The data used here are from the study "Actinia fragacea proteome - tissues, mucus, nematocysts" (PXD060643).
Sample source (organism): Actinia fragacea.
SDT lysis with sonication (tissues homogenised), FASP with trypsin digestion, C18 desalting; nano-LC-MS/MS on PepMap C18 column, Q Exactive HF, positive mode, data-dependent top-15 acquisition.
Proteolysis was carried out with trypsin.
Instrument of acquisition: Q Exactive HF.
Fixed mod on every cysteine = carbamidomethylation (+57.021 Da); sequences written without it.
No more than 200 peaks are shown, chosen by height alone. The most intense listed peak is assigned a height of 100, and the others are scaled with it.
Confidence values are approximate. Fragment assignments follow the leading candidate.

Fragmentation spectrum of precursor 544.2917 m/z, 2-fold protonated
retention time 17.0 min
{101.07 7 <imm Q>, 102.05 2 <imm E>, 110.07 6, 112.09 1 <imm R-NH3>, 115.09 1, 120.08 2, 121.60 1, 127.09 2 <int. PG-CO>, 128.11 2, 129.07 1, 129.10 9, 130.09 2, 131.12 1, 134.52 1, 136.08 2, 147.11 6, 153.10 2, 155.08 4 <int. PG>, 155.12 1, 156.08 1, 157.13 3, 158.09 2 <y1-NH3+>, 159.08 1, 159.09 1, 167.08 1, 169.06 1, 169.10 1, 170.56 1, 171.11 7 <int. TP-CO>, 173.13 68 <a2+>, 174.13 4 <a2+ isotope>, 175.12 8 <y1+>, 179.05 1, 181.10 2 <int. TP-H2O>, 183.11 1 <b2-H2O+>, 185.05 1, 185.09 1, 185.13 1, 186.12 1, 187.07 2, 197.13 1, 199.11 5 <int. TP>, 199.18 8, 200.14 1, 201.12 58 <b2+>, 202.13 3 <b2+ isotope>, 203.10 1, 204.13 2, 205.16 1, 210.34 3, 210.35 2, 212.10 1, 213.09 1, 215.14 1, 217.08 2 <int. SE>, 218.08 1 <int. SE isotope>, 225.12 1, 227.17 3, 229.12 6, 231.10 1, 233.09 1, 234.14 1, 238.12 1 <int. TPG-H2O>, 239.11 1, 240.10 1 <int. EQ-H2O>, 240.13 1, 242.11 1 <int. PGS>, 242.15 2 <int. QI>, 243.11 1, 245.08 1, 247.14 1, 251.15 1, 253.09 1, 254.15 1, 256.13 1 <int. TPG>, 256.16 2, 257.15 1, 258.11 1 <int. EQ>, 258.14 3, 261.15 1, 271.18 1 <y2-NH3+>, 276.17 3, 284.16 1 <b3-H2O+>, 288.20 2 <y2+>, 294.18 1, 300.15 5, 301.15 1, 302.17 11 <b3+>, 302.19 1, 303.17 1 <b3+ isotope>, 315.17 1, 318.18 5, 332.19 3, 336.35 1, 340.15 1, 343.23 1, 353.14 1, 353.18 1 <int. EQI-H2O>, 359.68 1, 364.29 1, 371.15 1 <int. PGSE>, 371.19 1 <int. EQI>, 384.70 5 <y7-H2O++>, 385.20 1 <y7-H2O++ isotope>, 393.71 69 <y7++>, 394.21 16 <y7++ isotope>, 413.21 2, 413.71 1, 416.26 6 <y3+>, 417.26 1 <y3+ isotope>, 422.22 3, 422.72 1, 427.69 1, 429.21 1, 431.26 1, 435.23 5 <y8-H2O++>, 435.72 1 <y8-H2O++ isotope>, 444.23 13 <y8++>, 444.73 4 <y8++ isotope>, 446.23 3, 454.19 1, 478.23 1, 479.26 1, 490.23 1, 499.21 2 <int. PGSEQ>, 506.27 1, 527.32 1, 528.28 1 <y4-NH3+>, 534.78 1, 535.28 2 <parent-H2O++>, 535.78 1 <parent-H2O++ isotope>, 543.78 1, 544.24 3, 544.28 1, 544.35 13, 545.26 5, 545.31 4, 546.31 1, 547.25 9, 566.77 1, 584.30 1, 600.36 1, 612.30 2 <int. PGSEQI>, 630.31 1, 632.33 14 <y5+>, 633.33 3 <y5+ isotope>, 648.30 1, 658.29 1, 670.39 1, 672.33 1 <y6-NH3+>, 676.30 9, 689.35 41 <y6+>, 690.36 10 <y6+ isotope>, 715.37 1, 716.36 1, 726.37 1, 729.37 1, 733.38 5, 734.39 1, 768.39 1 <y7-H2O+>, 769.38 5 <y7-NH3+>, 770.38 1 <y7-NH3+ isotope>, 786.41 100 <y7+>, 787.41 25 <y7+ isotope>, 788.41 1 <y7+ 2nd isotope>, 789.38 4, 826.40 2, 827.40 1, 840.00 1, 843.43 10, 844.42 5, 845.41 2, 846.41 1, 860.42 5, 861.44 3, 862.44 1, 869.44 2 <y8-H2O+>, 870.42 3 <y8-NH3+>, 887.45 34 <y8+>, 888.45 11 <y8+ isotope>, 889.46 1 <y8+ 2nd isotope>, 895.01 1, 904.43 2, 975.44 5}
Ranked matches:
1. TVTPGSEQIR (firm, 99%)
Chemical formula: C45H78N14O17; Theoretical neutral mass: 1086.5669 Da; Precursor mass error: +1.8 ppm; Explained intensity: 70%; Cleavages seen: 7 of 9; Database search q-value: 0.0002; Protein: Aconitate hydratase, mitochondrial (LOC116305965, A0A6P8IWQ4); Position in protein: 415-424; Measured neutral mass: 1086.569 Da